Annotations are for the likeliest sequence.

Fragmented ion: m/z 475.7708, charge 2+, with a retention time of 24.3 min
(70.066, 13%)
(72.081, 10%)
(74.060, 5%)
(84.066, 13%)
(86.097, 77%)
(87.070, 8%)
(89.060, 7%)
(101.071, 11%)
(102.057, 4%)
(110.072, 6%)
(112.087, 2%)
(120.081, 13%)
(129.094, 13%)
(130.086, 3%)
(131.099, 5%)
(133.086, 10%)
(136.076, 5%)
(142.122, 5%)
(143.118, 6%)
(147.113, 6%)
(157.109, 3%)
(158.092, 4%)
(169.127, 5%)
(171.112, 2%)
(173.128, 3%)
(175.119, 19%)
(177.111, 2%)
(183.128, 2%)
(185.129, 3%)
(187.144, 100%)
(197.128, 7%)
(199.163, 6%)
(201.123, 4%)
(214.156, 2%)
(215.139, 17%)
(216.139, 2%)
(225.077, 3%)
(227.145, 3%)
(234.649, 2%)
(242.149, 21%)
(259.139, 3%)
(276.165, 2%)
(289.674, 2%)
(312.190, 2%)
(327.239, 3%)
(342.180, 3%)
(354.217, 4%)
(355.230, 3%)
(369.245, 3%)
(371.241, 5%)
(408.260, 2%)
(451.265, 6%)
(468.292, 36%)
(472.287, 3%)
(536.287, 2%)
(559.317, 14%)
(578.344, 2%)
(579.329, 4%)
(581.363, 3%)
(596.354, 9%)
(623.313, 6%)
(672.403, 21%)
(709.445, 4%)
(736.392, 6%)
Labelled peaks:
175.119	y1 +R
276.165	y2 +T
536.287	y4 +LM(ox)
623.313	y5 +S
736.392	y6 +L
215.139	b2 +TI
157.109	y1-H2O
158.092	y1-NH3
259.139	y2-NH3
472.287	y4-CH4SO
559.317	y5-CH4SO
672.403	y6-CH4SO
197.128	b2-H2O
74.060	a1
187.144	a2
173.128	internal LS-CO
201.123	internal LS
86.097	imm. L/I
112.087	imm. R-NH3
Peptide matches:
1) TILSLM(ox)TR	almost certain, 99%
Formula: C40H75N11O13S
Calculated monoisotopic mass: 949.5267 Da
Error: +0.4 ppm
Explained intensity: 52%
Bond coverage: 5 of 7
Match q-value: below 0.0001
Taxon: Mus musculus
Order taken from the database: T1-I2, L5-M6

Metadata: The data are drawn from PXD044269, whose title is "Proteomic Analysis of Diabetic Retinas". Sample: Mus musculus. Retina lysates in T-PER, SDS-PAGE with lanes cut into 3 fractions, in-gel trypsin digestion; nano-LC on a C18 column coupled to a Q Exactive HF-X, top-18 data-dependent MS2. Proteins were digested with trypsin.